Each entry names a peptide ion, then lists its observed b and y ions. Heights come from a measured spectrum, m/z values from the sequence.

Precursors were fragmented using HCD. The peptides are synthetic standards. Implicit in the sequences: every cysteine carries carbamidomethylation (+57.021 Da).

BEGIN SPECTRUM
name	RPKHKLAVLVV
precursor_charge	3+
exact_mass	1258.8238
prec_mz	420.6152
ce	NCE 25
m/e;Abund;ion
118.086;23.0;y1
217.155;8.0;y2
254.161;1.0;b2
382.256;3.0;b3
416.269;2.0;b7++
465.803;18.0;b8++
519.315;1.0;b4
522.345;100.0;b9++
571.880;65.0;b10++
760.494;1.0;b6
930.600;2.0;b8
END SPECTRUM

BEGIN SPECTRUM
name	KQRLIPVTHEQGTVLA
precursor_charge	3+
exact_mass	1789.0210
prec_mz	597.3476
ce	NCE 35
m/e;Abund;ion
203.139;100.0;y2
320.219;15.6;b5++
368.745;3.1;b6++
413.262;4.7;b3
418.279;1.6;b7++
468.803;3.1;b8++
526.346;4.7;b4
537.333;20.3;b9++
601.854;45.3;b10++
639.430;40.6;b5
665.883;34.4;b11++
694.394;40.6;b12++
744.918;79.7;b13++
794.452;59.4;b14++
835.551;7.8;b7
850.994;7.8;b15++
936.599;6.2;b8
1073.658;4.7;b9
END SPECTRUM

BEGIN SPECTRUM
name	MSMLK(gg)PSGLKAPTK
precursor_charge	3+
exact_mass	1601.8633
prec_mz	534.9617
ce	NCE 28
m/e;Abund;ion
147.113;6.0;y1
219.080;29.0;b2
248.160;1.0;y2
345.213;10.0;y3
350.120;8.0;b3
357.729;1.0;y7++
416.250;7.0;y4
449.771;31.0;y9++
463.204;2.0;b4
544.345;4.0;y5
570.840;63.0;y10++
627.382;45.0;y11++
629.836;1.0;b11++
657.429;1.0;y6
692.903;57.0;y12++
705.342;5.0;b5
714.451;4.0;y7
728.886;2.0;b13++
736.419;100.0;y13++
801.483;6.0;y8
898.536;63.0;y9
1140.674;2.0;y10
END SPECTRUM

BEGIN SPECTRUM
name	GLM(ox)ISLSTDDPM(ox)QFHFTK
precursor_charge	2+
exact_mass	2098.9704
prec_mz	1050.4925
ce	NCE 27
m/e;Abund;ion
171.113;3.1;b2
248.160;9.4;y2
318.148;75.0;b3
395.229;18.8;y3
431.232;15.6;b4
518.264;28.1;b5
532.288;21.9;y4
631.348;18.8;b6
679.356;15.6;y5
718.380;9.4;b7
791.864;6.2;y13++
807.415;6.2;y6
835.380;9.4;y14++
891.922;9.4;y15++
965.440;12.5;y16++
1049.482;15.6;b10
1051.503;100.0;y8
1166.530;25.0;y9
1281.557;21.9;y10
1382.604;28.1;y11
1469.637;75.0;y12
1582.721;21.9;y13
1669.753;37.5;y14
1705.756;3.1;b15
1782.837;9.4;y15
END SPECTRUM

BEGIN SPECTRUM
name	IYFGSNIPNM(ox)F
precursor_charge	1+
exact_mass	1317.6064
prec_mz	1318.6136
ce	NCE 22
m/e;Abund;ion
313.122;2.0;y2
524.217;100.0;y4
637.301;8.0;y5
682.320;8.0;b6
751.344;2.0;y6
795.404;44.0;b7
838.376;1.0;y7
892.456;1.0;b8
895.398;3.0;y8
1006.499;1.0;b9
1042.466;6.0;y9
1153.535;5.0;b10
END SPECTRUM